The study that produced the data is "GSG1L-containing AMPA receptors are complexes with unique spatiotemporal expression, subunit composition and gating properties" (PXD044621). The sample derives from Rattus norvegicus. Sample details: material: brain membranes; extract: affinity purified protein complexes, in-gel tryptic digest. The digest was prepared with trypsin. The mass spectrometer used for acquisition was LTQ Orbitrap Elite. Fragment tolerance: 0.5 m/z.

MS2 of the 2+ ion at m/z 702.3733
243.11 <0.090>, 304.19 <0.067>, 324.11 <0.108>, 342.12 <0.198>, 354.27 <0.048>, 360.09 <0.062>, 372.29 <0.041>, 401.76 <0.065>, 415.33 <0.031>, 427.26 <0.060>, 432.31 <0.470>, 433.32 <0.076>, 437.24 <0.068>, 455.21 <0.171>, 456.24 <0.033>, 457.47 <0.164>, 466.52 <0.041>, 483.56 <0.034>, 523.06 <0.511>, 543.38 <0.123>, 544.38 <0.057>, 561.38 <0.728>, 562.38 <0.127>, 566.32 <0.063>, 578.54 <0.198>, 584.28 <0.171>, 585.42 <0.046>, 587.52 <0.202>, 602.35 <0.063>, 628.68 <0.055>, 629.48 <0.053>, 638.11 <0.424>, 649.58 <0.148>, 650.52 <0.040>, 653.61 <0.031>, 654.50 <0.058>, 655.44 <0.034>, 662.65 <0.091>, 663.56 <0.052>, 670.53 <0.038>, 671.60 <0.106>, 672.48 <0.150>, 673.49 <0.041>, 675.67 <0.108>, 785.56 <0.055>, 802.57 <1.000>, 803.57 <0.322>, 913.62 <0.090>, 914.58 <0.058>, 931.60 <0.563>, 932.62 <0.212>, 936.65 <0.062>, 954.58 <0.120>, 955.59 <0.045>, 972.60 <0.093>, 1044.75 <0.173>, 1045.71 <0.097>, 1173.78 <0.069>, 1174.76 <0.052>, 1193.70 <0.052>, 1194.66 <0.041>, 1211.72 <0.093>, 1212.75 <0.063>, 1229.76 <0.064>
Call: ETELELKEKER - 99%
PTMs: none | Chemical formula: C59H102N16O23 | Theoretical neutral mass: 1402.7304 Da | Bond coverage: 9 of 10 | Source protein: Septin-8 (Septin8, B0BNF1) | Organism: Rattus norvegicus | Observed mass: 1402.732 Da | Residues the ladder does not order: L6-K7
Identified fragments: 802.57: y6 | 561.38: y4 | 931.60: y7 | 523.06: y8^2 | 432.31: y3 | 638.11: y10^2 | 803.57: y6 isotope | 932.62: y7 isotope | 587.52: y9^2 | 342.12: b3-H2O | 578.54: y9-H2O^2 | 1044.75: y8 | 455.21: b4-H2O | 584.28: b5-H2O | 457.47: y7-H2O^2 | 672.48: y5-NH3 | 562.38: y4 isotope | 543.38: y4-H2O | 954.58: b8-H2O | 1045.71: y8 isotope | 1211.72: b10-H2O | 972.60: b8 | 913.62: y7-H2O | 433.32: y3 isotope | 1173.78: y9 | 304.19: y2 | 401.76: y6^2 | 1229.76: b10 | 602.35: b5 | 360.09: b3 | 785.56: y6-NH3 | 1174.76: y9 isotope | 585.42: b5-H2O isotope | 673.49: y5-NH3 isotope | 466.52: y7^2 | 415.33: y3-NH3